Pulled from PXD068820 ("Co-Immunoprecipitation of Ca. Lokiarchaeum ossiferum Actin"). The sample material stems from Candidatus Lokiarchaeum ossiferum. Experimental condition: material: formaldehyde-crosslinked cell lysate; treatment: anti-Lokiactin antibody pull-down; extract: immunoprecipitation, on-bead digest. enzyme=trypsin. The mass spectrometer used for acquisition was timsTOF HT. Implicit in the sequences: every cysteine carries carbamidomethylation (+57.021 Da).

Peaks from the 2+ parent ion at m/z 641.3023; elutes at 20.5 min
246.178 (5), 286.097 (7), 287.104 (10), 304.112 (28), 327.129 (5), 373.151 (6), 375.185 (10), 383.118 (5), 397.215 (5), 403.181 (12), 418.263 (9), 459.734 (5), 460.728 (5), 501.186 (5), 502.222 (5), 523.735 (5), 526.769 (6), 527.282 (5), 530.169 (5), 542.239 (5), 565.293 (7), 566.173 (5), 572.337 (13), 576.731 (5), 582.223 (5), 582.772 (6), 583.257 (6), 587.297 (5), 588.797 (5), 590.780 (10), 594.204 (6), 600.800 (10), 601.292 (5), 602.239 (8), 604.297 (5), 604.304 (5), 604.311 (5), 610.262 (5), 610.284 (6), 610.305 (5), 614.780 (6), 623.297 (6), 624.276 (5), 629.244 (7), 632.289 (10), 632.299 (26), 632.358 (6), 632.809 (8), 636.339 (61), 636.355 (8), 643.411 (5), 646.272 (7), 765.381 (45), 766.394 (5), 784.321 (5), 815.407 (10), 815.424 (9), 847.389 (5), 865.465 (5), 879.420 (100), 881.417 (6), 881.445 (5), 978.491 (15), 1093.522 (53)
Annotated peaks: 879.42 y8, 636.34 y6, 1093.52 y10, 765.38 y7, 304.11 b3, 632.30 precursor-H2O²⁺, 978.49 y9, 572.34 y6-CH4SO, 403.18 b4, 375.19 a4, 590.78 y11²⁺, 418.26 y4, 815.42 y8-CH4SO, 646.27 b6, 629.24 b6-NH3, 565.29 y5, 246.18 y2
Suggested sequence: TSDVNEAM(ox)ATVK (prob. 0.99)
PTMs: oxidation on M8 | Molecular formula: C51H88N14O22S | Precursor error: -1.4 ppm | Species: Candidatus Lokiarchaeum | Observed mass: 1280.590 Da